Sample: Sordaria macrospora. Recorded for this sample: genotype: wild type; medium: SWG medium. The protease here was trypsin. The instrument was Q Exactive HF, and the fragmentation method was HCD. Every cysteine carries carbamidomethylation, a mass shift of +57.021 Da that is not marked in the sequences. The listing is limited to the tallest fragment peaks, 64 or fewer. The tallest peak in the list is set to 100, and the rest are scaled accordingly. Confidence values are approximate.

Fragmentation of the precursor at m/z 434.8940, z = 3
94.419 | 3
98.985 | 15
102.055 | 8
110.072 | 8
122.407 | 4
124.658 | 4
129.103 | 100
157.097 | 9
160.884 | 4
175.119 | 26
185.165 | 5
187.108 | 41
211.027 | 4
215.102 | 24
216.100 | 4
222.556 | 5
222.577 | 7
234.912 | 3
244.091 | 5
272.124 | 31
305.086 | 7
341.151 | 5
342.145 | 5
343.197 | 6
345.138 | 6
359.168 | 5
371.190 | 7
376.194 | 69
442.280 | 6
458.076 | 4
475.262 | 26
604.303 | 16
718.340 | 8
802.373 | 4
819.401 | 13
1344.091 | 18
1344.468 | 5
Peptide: GVDVITNEVSNR - 0.99
Theoretical neutral mass: 1301.6575 Da | Error: +2.0 ppm | Explained intensity: 78% | Bonds covered: 9 of 11 | Taxon: Sordaria macrospora | Precursor neutral mass: 1301.660 Da
Ion assignments:
  102.055 E immonium
  129.103 a2
  157.097 b2
  175.119 y1
  187.108 int(VS)
  215.102 int(VD)
  216.100 int(TN)
  244.091 int(NE)
  272.124 b3
  343.197 a4
  345.138 int(TNE)
  359.168 y3-NH3
  371.190 b4
  376.194 y3
  475.262 y4
  604.303 y5
  718.340 y6
  802.373 y7-NH3
  819.401 y7